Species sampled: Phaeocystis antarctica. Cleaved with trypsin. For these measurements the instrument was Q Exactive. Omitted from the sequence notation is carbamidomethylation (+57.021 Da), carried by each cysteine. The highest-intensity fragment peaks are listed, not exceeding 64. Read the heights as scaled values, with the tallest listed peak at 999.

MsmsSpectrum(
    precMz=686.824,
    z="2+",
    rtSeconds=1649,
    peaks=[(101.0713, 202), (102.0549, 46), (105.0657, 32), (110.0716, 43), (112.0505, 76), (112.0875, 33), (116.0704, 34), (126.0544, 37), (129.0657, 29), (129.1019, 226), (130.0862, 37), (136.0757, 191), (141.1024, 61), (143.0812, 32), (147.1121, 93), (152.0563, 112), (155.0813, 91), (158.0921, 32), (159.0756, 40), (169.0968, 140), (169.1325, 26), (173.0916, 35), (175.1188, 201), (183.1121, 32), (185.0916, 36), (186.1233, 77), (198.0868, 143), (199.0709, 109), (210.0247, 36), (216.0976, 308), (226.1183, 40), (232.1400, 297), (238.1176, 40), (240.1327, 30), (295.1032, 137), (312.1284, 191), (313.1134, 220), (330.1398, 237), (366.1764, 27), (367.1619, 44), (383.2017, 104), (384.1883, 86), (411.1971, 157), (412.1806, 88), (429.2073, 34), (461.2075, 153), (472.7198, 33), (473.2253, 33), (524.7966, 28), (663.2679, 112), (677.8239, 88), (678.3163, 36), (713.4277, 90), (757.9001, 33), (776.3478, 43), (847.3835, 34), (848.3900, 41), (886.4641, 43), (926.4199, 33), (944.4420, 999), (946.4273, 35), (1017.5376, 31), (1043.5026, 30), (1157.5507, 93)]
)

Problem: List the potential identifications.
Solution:
  QSNVPALSDNDGR - 99%

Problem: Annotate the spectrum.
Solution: y1 175.1188 | y2 232.1400 | y4 461.2075 | y6 663.2679 | y7 776.3478 | y8 847.3835 | y9 944.4420 | y9(2+) 472.7198 | y10 1043.5026 | y11 1157.5507 | b2 216.0976 | b3 330.1398 | b4 429.2073 | y1-NH3 158.0921 | y9-H2O 926.4199 | b2-H2O 198.0868 | b2-NH3 199.0709 | b3-H2O 312.1284 | b3-NH3 313.1134 | b4-H2O 411.1971 | b4-NH3 412.1806 | a1 101.0713 | prec-H2O(2+) 677.8239 | prec-NH3(2+) 678.3163 | PA-CO internal 141.1024 | PA internal 169.0968 | imm(R-NH3) 112.0875 | y9(2+) iso1 473.2253

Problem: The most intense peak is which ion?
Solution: That's y9 at m/z 944.4420, in other words the last 9 residues (PALSDNDGR), charge 1+.

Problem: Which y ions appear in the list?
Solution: y1, y2, y4, y6, y7, y8, y9, y10 and y11.

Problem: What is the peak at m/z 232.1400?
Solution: The ion at m/z 232.1400 is y2, corresponding to the last 2 residues (GR), charge 1+.